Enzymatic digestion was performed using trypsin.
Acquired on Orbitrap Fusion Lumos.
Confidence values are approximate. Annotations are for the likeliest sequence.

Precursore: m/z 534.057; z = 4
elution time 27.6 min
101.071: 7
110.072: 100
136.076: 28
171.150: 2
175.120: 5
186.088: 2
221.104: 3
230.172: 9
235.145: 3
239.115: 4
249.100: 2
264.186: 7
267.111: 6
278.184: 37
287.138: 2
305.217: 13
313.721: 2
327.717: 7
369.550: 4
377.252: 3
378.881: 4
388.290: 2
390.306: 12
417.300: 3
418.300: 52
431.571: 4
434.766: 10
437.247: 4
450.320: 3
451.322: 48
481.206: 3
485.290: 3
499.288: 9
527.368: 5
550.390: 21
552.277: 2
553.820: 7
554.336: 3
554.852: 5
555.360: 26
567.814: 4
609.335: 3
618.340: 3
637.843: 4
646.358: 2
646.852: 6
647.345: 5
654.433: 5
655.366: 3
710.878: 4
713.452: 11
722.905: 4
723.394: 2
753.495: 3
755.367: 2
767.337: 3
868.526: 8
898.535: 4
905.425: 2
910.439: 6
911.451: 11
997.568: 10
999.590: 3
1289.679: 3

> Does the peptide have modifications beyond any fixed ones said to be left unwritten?
Yes. Reportable: a TMTpro tag on the N-terminus and a TMTpro tag on K13.

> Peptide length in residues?
13 residues long.

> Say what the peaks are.
101.071 [immonium Q]; 110.072 [immonium H]; 136.076 [immonium Y]; 186.088 [int GQ]; 221.104 [int HT-H2O]; 239.115 [int HT]; 249.100 [int EH-H2O]; 267.111 [int EH]; 278.184 [b2++]; 287.138 [int TGQ]; 305.217 [cleaved tag]; 327.717 [b3++]; 377.252 [b4++]; 378.881 [b7+++]; 390.306 [a1]; 418.300 [b1]; 431.571 [b9+++]; 434.766 [b5++]; 451.322 [y1]; 481.206 [int VDEH]; 499.288 [b6++]; 527.368 [a2]; 550.390 [y2]; 555.360 [b2]; 567.814 [b7++]; 609.335 [b8-H2O++]; 618.340 [b8++]; 637.843 [b9-H2O++]; 646.852 [b9++]; 654.433 [b3]; 710.878 [b10++]; 713.452 [y3]; 753.495 [b4]; 868.526 [b5]; 898.535 [y5]; 997.568 [b6]; 999.590 [y6]

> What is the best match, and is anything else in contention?
(tmtpro)-IHVVDEHTGQYVK(tmtpro) 99%

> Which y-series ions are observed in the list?
y1, y2, y3, y5 and y6.

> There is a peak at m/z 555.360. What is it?
mz=555.360; ion=b2; description=the first 2 residues (IH), charge 1+

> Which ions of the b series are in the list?
b1, b2, b3, b4, b5, b6, b7, b8, b9 and b10.